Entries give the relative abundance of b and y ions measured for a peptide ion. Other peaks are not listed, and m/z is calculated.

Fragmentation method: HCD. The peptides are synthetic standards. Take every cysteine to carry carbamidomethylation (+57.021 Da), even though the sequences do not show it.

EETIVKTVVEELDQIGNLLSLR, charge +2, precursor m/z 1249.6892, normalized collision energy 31
mass 1927.086, int 224, annotation y17
mass 1798.991, int 691, annotation y16
mass 1697.943, int 526, annotation y15
mass 1598.875, int 1000, annotation y14
mass 1499.806, int 835, annotation y13
mass 1370.764, int 646, annotation y12
mass 1257.657, int 203, annotation b11
mass 1241.721, int 775, annotation y11
mass 1128.637, int 581, annotation y10
mass 1128.615, int 581, annotation b10
mass 1013.610, int 817, annotation y9
mass 999.572, int 280, annotation b9
mass 964.047, int 230, annotation y17 2+
mass 900.504, int 228, annotation b8
mass 801.435, int 525, annotation b7
mass 772.468, int 641, annotation y7
mass 572.293, int 504, annotation b5
mass 488.319, int 262, annotation y4
mass 473.224, int 492, annotation b4
mass 375.235, int 317, annotation y3
mass 360.140, int 606, annotation b3
mass 175.119, int 493, annotation y1

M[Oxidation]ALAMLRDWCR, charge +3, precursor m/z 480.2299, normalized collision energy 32
mass 647.326, int 69, annotation b6
mass 646.324, int 432, annotation y10 2+
mass 636.256, int 59, annotation y4
mass 610.805, int 712, annotation y9 2+
mass 554.263, int 1000, annotation y8 2+
mass 521.229, int 230, annotation y3
mass 518.744, int 275, annotation y7 2+
mass 453.224, int 215, annotation y6 2+
mass 396.682, int 27, annotation y5 2+
mass 335.150, int 44, annotation y2
mass 332.164, int 55, annotation b3
mass 219.080, int 101, annotation b2
mass 175.119, int 225, annotation y1

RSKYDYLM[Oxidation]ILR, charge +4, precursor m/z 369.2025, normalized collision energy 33
mass 813.389, int 161, annotation b6
mass 650.326, int 504, annotation b5
mass 535.299, int 132, annotation b4
mass 463.740, int 78, annotation b7 2+
mass 407.198, int 308, annotation b6 2+
mass 401.287, int 705, annotation y3
mass 372.235, int 267, annotation b3
mass 325.666, int 141, annotation b5 2+
mass 288.203, int 1000, annotation y2
mass 268.153, int 65, annotation b4 2+
mass 244.140, int 208, annotation b2
mass 175.119, int 841, annotation y1

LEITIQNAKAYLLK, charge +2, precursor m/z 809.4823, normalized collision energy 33
mass 1504.873, int 14, annotation y13
mass 1471.852, int 13, annotation b13
mass 1375.831, int 95, annotation y12
mass 1358.768, int 58, annotation b12
mass 1262.747, int 332, annotation y11
mass 1245.684, int 112, annotation b11
mass 1161.699, int 241, annotation y10
mass 1082.620, int 80, annotation b10
mass 1048.615, int 445, annotation y9
mass 920.556, int 300, annotation y8
mass 883.488, int 34, annotation b8
mass 806.513, int 121, annotation y7
mass 735.476, int 133, annotation y6
mass 698.408, int 16, annotation b6
mass 688.419, int 181, annotation y12 2+
mass 631.877, int 271, annotation y11 2+
mass 607.381, int 151, annotation y5
mass 581.353, int 102, annotation y10 2+
mass 570.350, int 39, annotation b5
mass 541.814, int 24, annotation b10 2+
mass 536.344, int 107, annotation y4
mass 524.811, int 80, annotation y9 2+
mass 457.266, int 286, annotation b4
mass 373.281, int 93, annotation y3
mass 356.218, int 186, annotation b3
mass 260.197, int 216, annotation y2
mass 243.134, int 1000, annotation b2
mass 147.113, int 242, annotation y1